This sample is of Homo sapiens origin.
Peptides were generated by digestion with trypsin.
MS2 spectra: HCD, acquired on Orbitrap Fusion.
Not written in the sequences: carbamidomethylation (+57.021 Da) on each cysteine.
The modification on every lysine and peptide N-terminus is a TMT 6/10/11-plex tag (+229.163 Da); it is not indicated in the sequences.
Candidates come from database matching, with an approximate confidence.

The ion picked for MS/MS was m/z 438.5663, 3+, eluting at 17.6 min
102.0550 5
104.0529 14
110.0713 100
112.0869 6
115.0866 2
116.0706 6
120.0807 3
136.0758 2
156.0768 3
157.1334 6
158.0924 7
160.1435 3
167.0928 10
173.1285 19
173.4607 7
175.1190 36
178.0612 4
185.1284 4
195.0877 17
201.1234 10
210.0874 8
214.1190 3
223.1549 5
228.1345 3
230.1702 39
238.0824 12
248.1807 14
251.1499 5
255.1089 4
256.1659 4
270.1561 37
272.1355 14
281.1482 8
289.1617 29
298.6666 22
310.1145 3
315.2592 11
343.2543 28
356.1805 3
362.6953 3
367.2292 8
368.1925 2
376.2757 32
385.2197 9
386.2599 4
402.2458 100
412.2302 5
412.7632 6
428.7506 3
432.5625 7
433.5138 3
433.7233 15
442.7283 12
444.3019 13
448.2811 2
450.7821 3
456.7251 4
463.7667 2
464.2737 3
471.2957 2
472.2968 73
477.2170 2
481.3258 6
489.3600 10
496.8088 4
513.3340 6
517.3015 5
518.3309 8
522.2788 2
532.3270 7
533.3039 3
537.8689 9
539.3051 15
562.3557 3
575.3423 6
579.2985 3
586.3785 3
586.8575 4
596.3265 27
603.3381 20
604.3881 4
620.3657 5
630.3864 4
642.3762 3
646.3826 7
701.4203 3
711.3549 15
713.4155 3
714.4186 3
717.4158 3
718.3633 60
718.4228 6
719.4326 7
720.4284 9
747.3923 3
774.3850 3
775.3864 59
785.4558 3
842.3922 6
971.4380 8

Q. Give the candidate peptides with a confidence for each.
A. LEMDGHLNR, firm

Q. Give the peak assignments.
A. imm. E at 102.06 | imm. M at 104.05 | imm. H at 110.07 | imm. R-NH3 at 112.09 | y(1)-NH3 at 158.09 | int. GH-CO at 167.09 | y(1) at 175.12 | int. GH at 195.09 | int. HL-CO at 223.15 | int. LN at 228.13 | whole tag at 230.17 | int. HL at 251.15 | y(4)²⁺ at 270.16 | y(2)-NH3 at 272.14 | y(2) at 289.16 | y(5)²⁺ at 298.67 | int. DGH at 310.11 | a(1) at 315.26 | b(1) at 343.25 | y(6)²⁺ at 356.18 | y(3)-NH3 at 385.22 | y(3) at 402.25 | prec-H2O³⁺ at 432.56 | a(2) at 444.30 | b(6)²⁺ at 456.73 | b(2) at 472.30 | y(8)-H2O²⁺ at 477.22 | y(4)-NH3 at 522.28 | y(4) at 539.31 | a(3) at 575.34 | y(5)-NH3 at 579.30 | y(5) at 596.33 | b(3) at 603.34 | y(6) at 711.35 | b(4) at 718.36 | a(5) at 747.39 | b(5) at 775.39 | y(7) at 842.39 | y(8) at 971.44

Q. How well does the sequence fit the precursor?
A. With a calculated m/z of 438.5660, the error comes to +0.8 ppm.

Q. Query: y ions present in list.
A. y1, y2, y3, y4, y5, y6, y7 and y8.

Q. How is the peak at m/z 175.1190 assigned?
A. m/z 175.1190 corresponds to y(1), i.e. the last residue (R), charge 1+.

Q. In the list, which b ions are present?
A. b1, b2, b3, b4, b5 and b6.